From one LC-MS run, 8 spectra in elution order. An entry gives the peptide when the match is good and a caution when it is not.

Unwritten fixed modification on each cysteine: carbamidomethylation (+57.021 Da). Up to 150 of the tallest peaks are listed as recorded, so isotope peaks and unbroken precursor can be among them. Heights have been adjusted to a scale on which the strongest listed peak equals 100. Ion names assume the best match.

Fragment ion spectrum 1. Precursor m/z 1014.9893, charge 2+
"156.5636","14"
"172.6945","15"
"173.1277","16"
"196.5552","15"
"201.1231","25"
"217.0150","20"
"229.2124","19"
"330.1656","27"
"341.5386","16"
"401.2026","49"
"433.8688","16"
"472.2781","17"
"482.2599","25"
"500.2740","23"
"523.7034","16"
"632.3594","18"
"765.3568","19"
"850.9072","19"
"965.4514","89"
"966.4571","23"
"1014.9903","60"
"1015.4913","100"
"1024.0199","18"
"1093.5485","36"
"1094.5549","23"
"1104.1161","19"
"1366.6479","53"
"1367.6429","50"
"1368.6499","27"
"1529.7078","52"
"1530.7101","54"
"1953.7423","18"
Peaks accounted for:
y9 965.4514
y10 +K 1093.5485
y13 +GSE 1366.6479
y14 +Y 1529.7078
y14(2+) 765.3568
b2 +SL 201.1231
b3 +E 330.1656
b4 +A 401.2026
b5 +V 500.2740
b5-H2O 482.2599
a2 173.1277
a5 472.2781
prec(2+) 1014.9903
y9 13C 966.4571
prec(2+) 13C 1015.4913
y10 13C 1094.5549
y13 13C 1367.6429
y13 13C2 1368.6499
y14 13C 1530.7101
Peptide matches:
  SLEAVYGSEKPTMTSAAMR: highly likely, 90%
Elemental formula: C85H141N23O30S2; Theoretical neutral mass: 2027.9656 Da; Precursor error: -0.8 ppm; Cleavages seen: 7 of 18; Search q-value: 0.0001; Protein's organism: Sparus aurata

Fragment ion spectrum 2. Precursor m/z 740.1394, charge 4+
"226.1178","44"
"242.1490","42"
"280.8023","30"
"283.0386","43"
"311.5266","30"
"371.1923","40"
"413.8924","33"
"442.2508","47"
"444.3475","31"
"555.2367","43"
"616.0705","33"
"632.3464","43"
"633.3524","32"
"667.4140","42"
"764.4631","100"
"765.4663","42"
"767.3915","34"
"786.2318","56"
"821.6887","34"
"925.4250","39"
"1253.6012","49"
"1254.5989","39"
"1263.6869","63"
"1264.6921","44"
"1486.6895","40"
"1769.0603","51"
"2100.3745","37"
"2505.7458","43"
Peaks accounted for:
y6 667.4140
y7 +P 764.4631
y11 1263.6869
y11(2+) 632.3464
b3 +AVA 242.1490
b4 +E 371.1923
b9 925.4250
internal PQEEA 555.2367
y7 13C 765.4663
y11 13C 1264.6921
Peptide matches:
  AVAEPQEEAIVSEEIVPHHQPPPQVVK: about even, 60%

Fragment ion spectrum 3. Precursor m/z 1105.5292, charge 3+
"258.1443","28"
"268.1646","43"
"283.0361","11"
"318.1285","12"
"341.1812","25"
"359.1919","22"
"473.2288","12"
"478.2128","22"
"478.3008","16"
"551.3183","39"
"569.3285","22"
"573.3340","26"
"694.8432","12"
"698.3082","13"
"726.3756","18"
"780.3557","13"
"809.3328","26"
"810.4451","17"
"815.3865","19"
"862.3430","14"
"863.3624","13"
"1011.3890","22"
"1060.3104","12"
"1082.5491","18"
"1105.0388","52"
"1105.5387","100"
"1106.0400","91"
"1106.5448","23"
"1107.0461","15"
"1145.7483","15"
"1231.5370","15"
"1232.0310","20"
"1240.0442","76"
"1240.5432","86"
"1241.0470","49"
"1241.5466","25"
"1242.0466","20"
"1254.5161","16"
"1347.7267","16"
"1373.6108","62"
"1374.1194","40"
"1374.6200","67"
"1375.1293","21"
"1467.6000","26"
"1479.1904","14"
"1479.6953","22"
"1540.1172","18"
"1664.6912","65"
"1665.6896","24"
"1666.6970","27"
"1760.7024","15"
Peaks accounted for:
y4 478.2128
y7 +AME 809.3328
y9 +SD 1011.3890
y11 +KD 1254.5161
y15 1664.6912
y24(2+) 1240.0442
y27(2+) +PAV 1373.6108
b3 +TVG 258.1443
b4 +T 359.1919
b6 +PI 569.3285
y24-NH3(2+) 1231.5370
b4-H2O 341.1812
b6-H2O 551.3183
internal PAV 268.1646
internal PIPAV 478.3008
y24-NH3(2+) 13C 1232.0310
y24(2+) 13C 1240.5432
y24(2+) 13C2 1241.0470
y24(2+) 13C3 1241.5466
y27(2+) 13C 1374.1194
y27(2+) 13C2 1374.6200
y27(2+) 13C3 1375.1293
y15 13C 1665.6896
y15 13C2 1666.6970
Peptide matches:
  TVGTPIPAVPGSTNTGTVPTPDKDSDAMETDDK: highly likely, 90%
Elemental formula: C138H224N36O56S; Theoretical neutral mass: 3313.5508 Da; Precursor error: +4.5 ppm; Cleavages seen: 9 of 32; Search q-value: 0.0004; Protein's organism: Sparus aurata

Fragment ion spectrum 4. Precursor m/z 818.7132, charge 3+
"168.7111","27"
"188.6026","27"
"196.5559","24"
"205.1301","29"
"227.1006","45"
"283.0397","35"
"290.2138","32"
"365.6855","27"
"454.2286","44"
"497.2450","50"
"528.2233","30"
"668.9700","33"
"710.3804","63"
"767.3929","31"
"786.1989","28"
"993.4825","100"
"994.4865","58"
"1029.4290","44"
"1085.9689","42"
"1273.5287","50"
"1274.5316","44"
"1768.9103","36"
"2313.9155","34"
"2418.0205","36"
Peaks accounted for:
y4 454.2286
y7 +VVD 767.3929
y9 +PE 993.4825
y9(2+) 497.2450
b11-H2O 1273.5287
y9 13C 994.4865
b11-H2O 13C 1274.5316
Peptide matches:
  KVMEDVEEDESVAPEVVDSYGK: about even, 60%

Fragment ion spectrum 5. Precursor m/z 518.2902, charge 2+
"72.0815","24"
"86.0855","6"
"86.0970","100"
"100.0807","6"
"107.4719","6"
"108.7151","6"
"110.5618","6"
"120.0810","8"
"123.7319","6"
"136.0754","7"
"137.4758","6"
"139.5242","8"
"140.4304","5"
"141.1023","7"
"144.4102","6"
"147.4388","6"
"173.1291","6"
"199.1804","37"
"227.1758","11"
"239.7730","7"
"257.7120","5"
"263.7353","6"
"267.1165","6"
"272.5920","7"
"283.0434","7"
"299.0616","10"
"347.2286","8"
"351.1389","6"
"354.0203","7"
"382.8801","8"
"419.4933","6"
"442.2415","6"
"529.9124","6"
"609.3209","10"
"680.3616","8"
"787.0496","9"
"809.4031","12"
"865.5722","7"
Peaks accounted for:
y3 +SIK 347.2286
y5 +FD 609.3209
y6 +A 680.3616
y7 +E 809.4031
b2 +LL 227.1758
a2 199.1804
L/I immonium 86.0970
F immonium 120.0810
Peptide matches:
  LLEAFDSIK: almost certain, 99%
Elemental formula: C48H78N10O15; Theoretical neutral mass: 1034.5648 Da; Precursor error: +1.0 ppm; Cleavages seen: 4 of 8; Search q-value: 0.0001; Protein's organism: Sparus aurata

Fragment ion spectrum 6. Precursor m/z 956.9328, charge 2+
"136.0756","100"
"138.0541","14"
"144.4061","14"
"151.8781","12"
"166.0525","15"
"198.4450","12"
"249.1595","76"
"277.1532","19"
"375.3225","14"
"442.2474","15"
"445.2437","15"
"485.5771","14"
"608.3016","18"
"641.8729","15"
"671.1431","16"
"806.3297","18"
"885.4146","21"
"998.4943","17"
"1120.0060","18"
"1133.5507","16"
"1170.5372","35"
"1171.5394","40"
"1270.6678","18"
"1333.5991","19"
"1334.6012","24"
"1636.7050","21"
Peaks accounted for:
y5 608.3016
y7 +NY 885.4146
y8 +I 998.4943
y10 +GD 1170.5372
y11 +Y 1333.5991
y14 +SDT 1636.7050
b2 +IY 277.1532
a2 249.1595
Y immonium 136.0756
y10 13C 1171.5394
y11 13C 1334.6012
Peptide matches:
  IYSDTYGDINYNEFAK: highly likely, 90%
Elemental formula: C87H121N19O30; Theoretical neutral mass: 1911.8527 Da; Precursor error: -0.8 ppm; Cleavages seen: 6 of 15; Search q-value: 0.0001; Protein's organism: Sparus aurata

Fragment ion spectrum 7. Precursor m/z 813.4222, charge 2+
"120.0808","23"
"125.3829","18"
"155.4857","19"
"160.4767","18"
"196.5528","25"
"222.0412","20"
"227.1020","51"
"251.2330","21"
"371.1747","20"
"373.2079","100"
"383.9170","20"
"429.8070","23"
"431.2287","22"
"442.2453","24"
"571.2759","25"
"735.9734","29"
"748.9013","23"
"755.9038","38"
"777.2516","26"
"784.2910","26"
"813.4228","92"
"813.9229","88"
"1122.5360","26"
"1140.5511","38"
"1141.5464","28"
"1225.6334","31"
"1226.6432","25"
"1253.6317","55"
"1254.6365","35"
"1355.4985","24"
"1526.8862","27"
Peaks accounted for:
y3 +PEK 373.2079
y12(2+) 755.9038
b9 1140.5511
b10 +L 1253.6317
b9-H2O 1122.5360
a10 1225.6334
prec(2+) 813.4228
F immonium 120.0808
prec(2+) 13C 813.9229
b9 13C 1141.5464
a10 13C 1226.6432
b10 13C 1254.6365
Peptide matches:
  DRFLFMTQTLPEK: highly likely, 90%
Elemental formula: C74H116N18O21S; Theoretical neutral mass: 1624.8283 Da; Precursor error: +0.9 ppm; Cleavages seen: 3 of 12; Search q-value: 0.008

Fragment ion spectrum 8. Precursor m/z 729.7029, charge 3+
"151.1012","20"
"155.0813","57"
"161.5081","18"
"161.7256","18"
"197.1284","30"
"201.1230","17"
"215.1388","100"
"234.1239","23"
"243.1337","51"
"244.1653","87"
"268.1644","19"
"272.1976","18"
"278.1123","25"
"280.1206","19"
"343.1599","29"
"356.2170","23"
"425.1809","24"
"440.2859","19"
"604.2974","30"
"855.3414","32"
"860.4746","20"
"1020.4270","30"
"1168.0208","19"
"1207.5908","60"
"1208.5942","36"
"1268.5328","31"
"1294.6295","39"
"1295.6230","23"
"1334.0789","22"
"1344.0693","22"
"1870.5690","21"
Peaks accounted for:
y2 +PK 244.1653
y4 +PV 440.2859
y10 1207.5908
y10(2+) 604.2974
y11 +S 1294.6295
b2 +EI 243.1337
b3 +L 356.2170
a2 215.1388
internal PV 197.1284
internal IS 201.1230
internal YN 278.1123
internal YNF 425.1809
y10 13C 1208.5942
y11 13C 1295.6230
Peptide matches:
  EILYNFISPEMSHWPVPK: highly likely, 90%
Elemental formula: C104H151N23O27S; Theoretical neutral mass: 2186.0870 Da; Precursor error: -0.1 ppm; Cleavages seen: 6 of 17; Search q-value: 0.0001; Protein's organism: Sparus aurata

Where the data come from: Derived from Sparus aurata. Sample details: material: liver; trial: overcrowding; time: 54 days. The peptides come from proteins digested with trypsin. Mass spectrometer used: Q Exactive.